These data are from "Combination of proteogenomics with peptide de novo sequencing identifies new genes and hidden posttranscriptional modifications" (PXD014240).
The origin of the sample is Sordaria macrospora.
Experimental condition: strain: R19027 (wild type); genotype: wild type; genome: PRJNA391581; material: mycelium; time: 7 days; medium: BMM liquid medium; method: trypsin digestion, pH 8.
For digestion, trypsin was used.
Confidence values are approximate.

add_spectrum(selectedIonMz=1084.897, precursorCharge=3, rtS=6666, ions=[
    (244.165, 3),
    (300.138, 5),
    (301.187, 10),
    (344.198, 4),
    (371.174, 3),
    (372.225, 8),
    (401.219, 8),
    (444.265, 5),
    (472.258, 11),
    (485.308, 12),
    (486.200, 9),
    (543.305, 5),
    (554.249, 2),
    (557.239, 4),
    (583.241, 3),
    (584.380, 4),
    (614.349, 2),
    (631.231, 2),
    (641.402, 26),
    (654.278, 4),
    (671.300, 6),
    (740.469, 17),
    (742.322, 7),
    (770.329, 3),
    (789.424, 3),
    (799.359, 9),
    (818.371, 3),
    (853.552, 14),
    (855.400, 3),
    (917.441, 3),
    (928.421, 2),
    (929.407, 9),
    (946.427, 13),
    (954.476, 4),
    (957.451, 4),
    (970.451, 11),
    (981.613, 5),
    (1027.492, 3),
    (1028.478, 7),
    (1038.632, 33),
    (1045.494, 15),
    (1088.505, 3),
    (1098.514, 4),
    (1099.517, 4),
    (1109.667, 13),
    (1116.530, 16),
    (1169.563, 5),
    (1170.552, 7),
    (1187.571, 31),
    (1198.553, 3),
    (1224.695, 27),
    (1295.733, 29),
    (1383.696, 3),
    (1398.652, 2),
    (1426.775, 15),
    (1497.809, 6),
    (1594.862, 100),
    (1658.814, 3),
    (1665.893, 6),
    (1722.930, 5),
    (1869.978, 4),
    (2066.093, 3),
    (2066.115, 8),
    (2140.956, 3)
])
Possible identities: {"QVEDAGAQFVAAPVFGAPAMADAGQLVGVLAGPK": "very high, 99%"}
PTMs: none
Chemical formula: C146H230N38O44S
Backbone bonds with an ion: 25 of 33
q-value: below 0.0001
Protein's organism: Sordaria macrospora
Peaks accounted for: 244.165 -> y2, 301.187 -> y3, 372.225 -> y4, 485.308 -> y5, 584.380 -> y6, 641.402 -> y7, 740.469 -> y8, 853.552 -> y9, 981.613 -> y10, 1038.632 -> y11, 1109.667 -> y12, 1224.695 -> y13, 1295.733 -> y14, 1426.775 -> y15, 1497.809 -> y16, 1594.862 -> y17, 1665.893 -> y18, 1722.930 -> y19, 1869.978 -> y20, 2066.115 -> y22, 671.300 -> b7, 799.359 -> b8, 946.427 -> b9, 1045.494 -> b10, 1116.530 -> b11, 1187.571 -> b12, 1383.696 -> b14, 1658.814 -> b17, 789.424 -> y17-NH3++, 583.241 -> b6-NH3, 654.278 -> b7-NH3, 928.421 -> b9-H2O, 929.407 -> b9-NH3, 1027.492 -> b10-H2O, 1028.478 -> b10-NH3, 1098.514 -> b11-H2O, 1169.563 -> b12-H2O, 1170.552 -> b12-NH3, 300.138 -> int(PAM), 344.198 -> int(PVF), 371.174 -> int(APAM), 401.219 -> int(PVFG), 472.258 -> int(PVFGA), 486.200 -> int(PAMAD), 557.239 -> int(PAMADA), 1099.517 -> b11-H2O M+1